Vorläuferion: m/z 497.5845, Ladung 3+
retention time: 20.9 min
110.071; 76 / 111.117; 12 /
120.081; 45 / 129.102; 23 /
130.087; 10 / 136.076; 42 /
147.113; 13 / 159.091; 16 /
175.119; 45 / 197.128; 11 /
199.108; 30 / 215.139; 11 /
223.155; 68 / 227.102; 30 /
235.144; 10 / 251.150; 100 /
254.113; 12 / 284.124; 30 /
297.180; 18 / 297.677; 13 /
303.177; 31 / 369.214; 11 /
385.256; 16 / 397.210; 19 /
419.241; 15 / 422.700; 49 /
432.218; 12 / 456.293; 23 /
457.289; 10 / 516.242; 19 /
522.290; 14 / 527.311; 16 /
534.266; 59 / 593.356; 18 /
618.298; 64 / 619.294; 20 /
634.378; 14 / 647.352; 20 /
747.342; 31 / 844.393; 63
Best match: HIPGEIPEWEQR
Chance of being right: 99%
Modified residues: none; Share of listed intensity explained: 65%; Backbone bonds with an ion: 8 of 11; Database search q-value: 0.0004; Protein match: Putative NAD(P)H nitroreductase (CCNA_02736, A0A0H3CCZ5); Location: 117-128; Species: Caulobacter vibrioides
Labelled peaks: 110.071 -> immonium H; 159.091 -> immonium W; 175.119 -> y_1; 199.108 -> int PE-CO; 223.155 -> a_2; 227.102 -> int PE; 251.150 -> b_2; 284.124 -> int PGE; 303.177 -> y_2; 397.210 -> int IPGE; 422.700 -> y_6++; 432.218 -> y_3; 534.266 -> b_5; 618.298 -> y_4; 647.352 -> b_6; 747.342 -> y_5; 844.393 -> y_6

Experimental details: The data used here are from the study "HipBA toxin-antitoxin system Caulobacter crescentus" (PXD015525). Sample: Caulobacter vibrioides NA1000. The sample: strain: NA1000; material: cells; genotype: wild type; time: exponential phase; medium: PYE; extract: SCX fraction, IMAC phosphopeptide enrichment. The proteins were cleaved with trypsin. Instrument: Q Exactive, HCD.